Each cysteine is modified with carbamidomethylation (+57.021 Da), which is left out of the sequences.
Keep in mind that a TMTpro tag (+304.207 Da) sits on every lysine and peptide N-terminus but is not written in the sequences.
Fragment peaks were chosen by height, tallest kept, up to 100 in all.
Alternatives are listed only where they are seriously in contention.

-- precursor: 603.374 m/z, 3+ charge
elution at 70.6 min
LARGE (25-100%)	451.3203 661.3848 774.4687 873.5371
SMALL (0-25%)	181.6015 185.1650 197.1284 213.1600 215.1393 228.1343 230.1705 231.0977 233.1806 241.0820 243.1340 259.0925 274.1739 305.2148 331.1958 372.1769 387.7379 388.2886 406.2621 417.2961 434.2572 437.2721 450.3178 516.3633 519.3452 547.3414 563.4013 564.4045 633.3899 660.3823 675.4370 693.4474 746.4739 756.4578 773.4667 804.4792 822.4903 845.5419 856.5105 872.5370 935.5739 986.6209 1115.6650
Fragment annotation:
ion	m/z
int LV-CO	185.1650
int LV	213.1600
int LE-CO	215.1393
int LN	228.1343
int EE-CO	231.0977
int EE-H2O	241.0820
int LE	243.1340
int EE	259.0925
tag ion	305.2148
int LEE	372.1769
a1	406.2621
b1	434.2572
y1	451.3203
a2	519.3452
b2	547.3414
y2	564.4045
a3	633.3899
b3	661.3848
y3-H2O	675.4370
y3	693.4474
a4	746.4739
b4-H2O	756.4578
b4	774.4687
y4-H2O	804.4792
y4	822.4903
a5	845.5419
b5-NH3	856.5105
b5	873.5371
y5	935.5739
b6	986.6209
b7	1115.6650
Best candidate: ELNLVLEEIK, 99%
PTMs: only the fixed ones
Backbone bonds with an ion: 9 of 9
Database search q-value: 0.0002
Protein match: Alpha-1,3-mannosyl-glycoprotein 4-beta-N-acetylglucosaminyltransferase B (Mgat4b, Q812F8)
Protein's organism: Mus musculus
Measured neutral mass: 1807.100 Da

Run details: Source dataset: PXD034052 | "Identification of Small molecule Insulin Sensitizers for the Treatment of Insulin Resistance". The origin of the sample is Mus musculus. The sample: multiplex: pooled TMTpro-16plex channels of mixed experimental conditions. Proteins were proteolysed with trypsin. Spectra were acquired by HCD fragmentation; the instrument was Orbitrap Eclipse.